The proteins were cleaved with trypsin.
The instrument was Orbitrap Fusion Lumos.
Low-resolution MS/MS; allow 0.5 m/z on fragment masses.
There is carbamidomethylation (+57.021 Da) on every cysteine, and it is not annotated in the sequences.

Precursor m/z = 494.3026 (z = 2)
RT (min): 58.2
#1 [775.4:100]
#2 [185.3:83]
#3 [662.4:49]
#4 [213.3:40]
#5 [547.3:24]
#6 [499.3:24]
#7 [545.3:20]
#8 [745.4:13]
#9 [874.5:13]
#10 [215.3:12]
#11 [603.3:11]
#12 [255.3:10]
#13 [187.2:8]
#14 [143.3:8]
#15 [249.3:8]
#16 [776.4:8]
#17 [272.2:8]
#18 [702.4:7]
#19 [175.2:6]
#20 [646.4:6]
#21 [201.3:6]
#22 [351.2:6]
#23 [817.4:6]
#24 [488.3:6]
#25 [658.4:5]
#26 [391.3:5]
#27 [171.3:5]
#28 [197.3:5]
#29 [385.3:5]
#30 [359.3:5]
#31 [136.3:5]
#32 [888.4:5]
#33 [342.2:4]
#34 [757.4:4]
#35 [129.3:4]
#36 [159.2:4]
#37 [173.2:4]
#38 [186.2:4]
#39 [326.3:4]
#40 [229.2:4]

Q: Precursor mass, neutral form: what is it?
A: With 1.00728 as the proton mass, (m/z − 1.00728) × 2 = 986.591 Da.

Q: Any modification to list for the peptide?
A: The answer is no.

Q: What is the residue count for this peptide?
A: The peptide has 8 residues.

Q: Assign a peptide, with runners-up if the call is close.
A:
1. LVIYNLPR 0.99

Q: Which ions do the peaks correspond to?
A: [(175.2, "y1"), (272.2, "y2"), (385.3, "y3"), (499.3, "y4"), (662.4, "y5"), (775.4, "y6"), (874.5, "y7"), (213.3, "b2"), (326.3, "b3"), (603.3, "b5"), (255.3, "y2-NH3"), (185.3, "a2"), (136.3, "imm. Y"), (776.4, "y6 iso1")]

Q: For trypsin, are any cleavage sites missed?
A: The peptide contains none.

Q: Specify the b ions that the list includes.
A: b2, b3 and b5.

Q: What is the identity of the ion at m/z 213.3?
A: The annotation at m/z 213.3 is b2, which stands for the first 2 residues (LV), charge 1+.

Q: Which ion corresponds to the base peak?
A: m/z 775.4 is identified as y6, representing the last 6 residues (IYNLPR), charge 1+.